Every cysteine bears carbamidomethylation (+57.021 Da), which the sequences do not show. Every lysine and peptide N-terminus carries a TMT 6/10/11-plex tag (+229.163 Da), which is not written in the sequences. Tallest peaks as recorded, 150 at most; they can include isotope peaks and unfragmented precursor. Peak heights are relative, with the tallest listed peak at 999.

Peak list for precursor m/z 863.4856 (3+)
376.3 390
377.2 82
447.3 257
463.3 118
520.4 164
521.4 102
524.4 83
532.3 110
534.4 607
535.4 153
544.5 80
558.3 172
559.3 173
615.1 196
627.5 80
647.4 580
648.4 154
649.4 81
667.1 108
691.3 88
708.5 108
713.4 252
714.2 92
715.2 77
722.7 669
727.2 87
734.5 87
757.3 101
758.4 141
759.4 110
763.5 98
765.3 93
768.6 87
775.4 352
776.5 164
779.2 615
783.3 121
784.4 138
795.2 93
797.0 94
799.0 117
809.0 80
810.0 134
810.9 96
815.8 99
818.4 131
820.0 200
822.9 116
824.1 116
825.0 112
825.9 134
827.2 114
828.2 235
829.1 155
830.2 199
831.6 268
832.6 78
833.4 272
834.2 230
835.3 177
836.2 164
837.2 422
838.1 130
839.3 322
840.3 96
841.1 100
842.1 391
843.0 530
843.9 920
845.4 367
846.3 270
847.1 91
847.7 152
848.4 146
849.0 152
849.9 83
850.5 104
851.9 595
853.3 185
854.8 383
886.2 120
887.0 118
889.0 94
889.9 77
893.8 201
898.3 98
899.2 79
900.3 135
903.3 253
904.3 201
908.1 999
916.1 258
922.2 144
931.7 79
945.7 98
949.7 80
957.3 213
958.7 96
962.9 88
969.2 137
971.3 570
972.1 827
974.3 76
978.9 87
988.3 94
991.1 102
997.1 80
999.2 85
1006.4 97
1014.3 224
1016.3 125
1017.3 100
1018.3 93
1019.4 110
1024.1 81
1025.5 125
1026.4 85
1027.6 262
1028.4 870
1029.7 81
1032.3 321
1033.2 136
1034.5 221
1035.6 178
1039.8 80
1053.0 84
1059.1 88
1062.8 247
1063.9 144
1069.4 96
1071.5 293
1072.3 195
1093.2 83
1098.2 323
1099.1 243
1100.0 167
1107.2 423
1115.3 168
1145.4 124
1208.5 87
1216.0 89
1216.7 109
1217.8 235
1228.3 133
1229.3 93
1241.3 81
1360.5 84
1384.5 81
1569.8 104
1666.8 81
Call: LRENSASQISQLEQQLSAK
Reliability: 99%
Other contenders: none found
Modifications: only the fixed ones; Calculated monoisotopic mass: 2587.4335 Da; Error: +0.6 ppm; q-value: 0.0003; Protein: Homeobox protein cut-like 1 (CUX1, P39880); Residues: 316-334; Protein's organism: Homo sapiens; Measured neutral mass: 2587.435 Da; Order not fixed by the main ion series: L1-A6, S7-Q8, S10-Q11
Matched peaks: b13²⁺ = 843.9 | b16²⁺ = 1028.4 | b11²⁺ = 722.7 | b12²⁺ = 779.2 | y3 = 534.4 | y4 = 647.4 | b15²⁺ = 971.3 | b18²⁺ = 1107.2 | y1 = 376.3 | y13²⁺ = 845.4 | y5 = 775.4 | b18-H2O²⁺ = 1098.2 | b17²⁺ = 1071.5 | y2 = 447.3 | b9²⁺ = 615.1 | b8²⁺ = 558.3 | y5 13C = 776.5 | y4 13C = 648.4 | y3 13C = 535.4 | y5-NH3 = 758.4 | y1 13C = 377.2

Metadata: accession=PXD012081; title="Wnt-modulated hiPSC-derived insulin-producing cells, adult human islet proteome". In terms of species, the sample is from Homo sapiens. Sample details: run type: fraction series; material: hiPSC-derived pancreatic endocrine cells and adult pancreatic islets (mixed in TMT pool); extract: basic pH reversed-phase peptide fraction. The protease used was trypsin. Instrument: Orbitrap Fusion, CID. Fragment masses are of low resolution, good to about 0.5 m/z.